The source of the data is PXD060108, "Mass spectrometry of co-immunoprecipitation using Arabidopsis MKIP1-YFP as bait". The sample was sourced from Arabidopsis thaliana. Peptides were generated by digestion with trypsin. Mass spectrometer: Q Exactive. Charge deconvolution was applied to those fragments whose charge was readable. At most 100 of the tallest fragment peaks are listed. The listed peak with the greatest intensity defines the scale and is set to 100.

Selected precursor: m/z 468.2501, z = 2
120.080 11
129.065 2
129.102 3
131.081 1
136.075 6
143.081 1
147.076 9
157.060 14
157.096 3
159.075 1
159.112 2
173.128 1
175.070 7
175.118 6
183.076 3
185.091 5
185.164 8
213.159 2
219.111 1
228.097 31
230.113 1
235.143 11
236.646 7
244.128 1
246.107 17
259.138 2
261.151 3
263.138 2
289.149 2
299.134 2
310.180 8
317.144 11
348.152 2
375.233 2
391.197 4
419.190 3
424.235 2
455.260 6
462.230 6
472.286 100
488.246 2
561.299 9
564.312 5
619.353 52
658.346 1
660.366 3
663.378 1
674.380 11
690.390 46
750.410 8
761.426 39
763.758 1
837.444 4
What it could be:
1. SSAAFPVTR, probability 0.99
Monoisotopic mass: 934.4872 Da; Explained intensity: 77%; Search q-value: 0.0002; Measured neutral mass: 934.486 Da
Labelled peaks: y1+ at 175.12 | y3+ at 375.23 | y4+ at 472.29 | y4++ at 236.65 | y5+ at 619.35 | y5++ at 310.18 | y6+ at 690.39 | y7+ at 761.43 | b2+ at 175.07 | b3+ at 246.11 | b4+ at 317.14 | y2-NH3+ at 259.14 | y4-NH3+ at 455.26 | b2-H2O+ at 157.06 | b3-H2O+ at 228.10 | b4-H2O+ at 299.13 | a2+ at 147.08 | a4+ at 289.15 | int. SA-CO at 131.08 | int. AA at 143.08 | int. SA at 159.08 | int. AF at 219.11 | int. SAA at 230.11 | immonium F at 120.08